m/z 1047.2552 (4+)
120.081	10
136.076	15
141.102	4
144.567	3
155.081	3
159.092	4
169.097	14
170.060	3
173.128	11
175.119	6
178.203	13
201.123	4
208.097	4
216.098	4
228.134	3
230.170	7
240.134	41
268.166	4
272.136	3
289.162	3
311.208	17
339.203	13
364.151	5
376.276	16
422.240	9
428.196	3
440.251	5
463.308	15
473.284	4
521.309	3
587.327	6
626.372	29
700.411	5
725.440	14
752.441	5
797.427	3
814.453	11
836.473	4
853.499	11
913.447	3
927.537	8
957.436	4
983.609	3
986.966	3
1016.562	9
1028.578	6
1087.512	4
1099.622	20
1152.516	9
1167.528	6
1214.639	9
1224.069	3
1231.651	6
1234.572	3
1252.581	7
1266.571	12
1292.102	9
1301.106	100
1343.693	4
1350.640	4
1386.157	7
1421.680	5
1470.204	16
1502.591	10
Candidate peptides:
1) WPDFNTVVVRPQEQEM[+15.9949]TDDLDFYINTYQVYSK[+229.1629] (0.90)
Mods: oxidation on M16 and a TMT 6/10/11-plex tag on K32; Molecular formula: C187[13C]4H278N43[15N]O60S; Theoretical neutral mass: 4184.9880 Da; Error: +0.9 ppm; Matched intensity: 49%; Backbone bonds with an ion: 12 of 31; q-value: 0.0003; Protein: Glycine N-acyltransferase (Glyat, Q91XE0); Position in protein: 50-81; Observed mass: 4184.992 Da; Order not shown by the fragments: W1-R10, P11-E15, T17-D19, L20-D21, F22-I24, N25-T26
Fragment ions: [(376.276, "y(1)"), (463.308, "y(2)"), (626.372, "y(3)"), (725.440, "y(4)"), (853.499, "y(5)"), (1016.562, "y(6)"), (1231.651, "y(8)"), (1214.639, "b(10)"), (913.447, "b(15)^2"), (986.966, "b(16)^2"), (1152.516, "b(19)^2"), (1266.571, "b(21)^2"), (836.473, "y(5)-NH3"), (1301.106, "y(19)-NH3^2"), (173.128, "TV-CO internal"), (201.123, "TV internal"), (216.098, "NT internal"), (228.134, "IN internal"), (120.081, "immonium F"), (136.076, "immonium Y"), (159.092, "immonium W"), (230.170, "whole tag")]

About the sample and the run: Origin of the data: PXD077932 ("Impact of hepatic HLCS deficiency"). Taxonomy: Mus musculus. The sample: run type: fraction series; material: liver; genotype: Hlcs floxed; time: 24 h fasted; tmt mix: eGFP-injected control and iCre-injected Hlcs liver knockout; fraction: 1. Protease used: trypsin. Fragment spectra were generated by HCD and measured on Orbitrap Fusion Lumos.